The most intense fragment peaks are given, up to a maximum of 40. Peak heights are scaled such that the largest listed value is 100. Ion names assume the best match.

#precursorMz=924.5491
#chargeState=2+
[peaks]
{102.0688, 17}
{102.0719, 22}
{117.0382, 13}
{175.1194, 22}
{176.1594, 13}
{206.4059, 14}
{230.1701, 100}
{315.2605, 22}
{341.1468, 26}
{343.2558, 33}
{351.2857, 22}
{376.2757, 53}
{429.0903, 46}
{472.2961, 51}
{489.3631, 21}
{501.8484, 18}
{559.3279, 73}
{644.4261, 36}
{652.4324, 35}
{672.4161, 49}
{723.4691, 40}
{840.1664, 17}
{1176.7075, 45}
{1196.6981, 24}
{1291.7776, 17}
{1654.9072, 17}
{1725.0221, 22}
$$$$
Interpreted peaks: 376.2757: y1 +K[TMT6plex] | 489.3631: y2 +L | 652.4324: y3 +Y | 723.4691: y4 +A | 343.2558: b1 +[TMT6plex]-L | 472.2961: b2 +E | 559.3279: b3 +S | 672.4161: b4 +L | 315.2605: a1 | 341.1468: int(PNE) | 230.1701: intact tag
Putative peptide: [TMT6plex]-LESLPNEIAYLK[TMT6plex]
Confidence in the match: confident
PTMs: a TMT 6/10/11-plex tag on the N-terminus and a TMT 6/10/11-plex tag on K12; Elemental formula: C80[13C]8H144N16[15N]2O24; Calculated monoisotopic mass: 1847.0810 Da; Bond coverage: 8 of 11; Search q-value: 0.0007; Source protein: Leucine-rich repeat protein SHOC-2 (Shoc2, Q6AYI5); Residues: 460-471; Residues whose order the peaks leave open: P5-I8

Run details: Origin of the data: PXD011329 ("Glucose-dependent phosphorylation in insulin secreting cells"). Derived from Rattus norvegicus. Cleaved with trypsin. MS/MS acquired on LTQ Orbitrap Elite.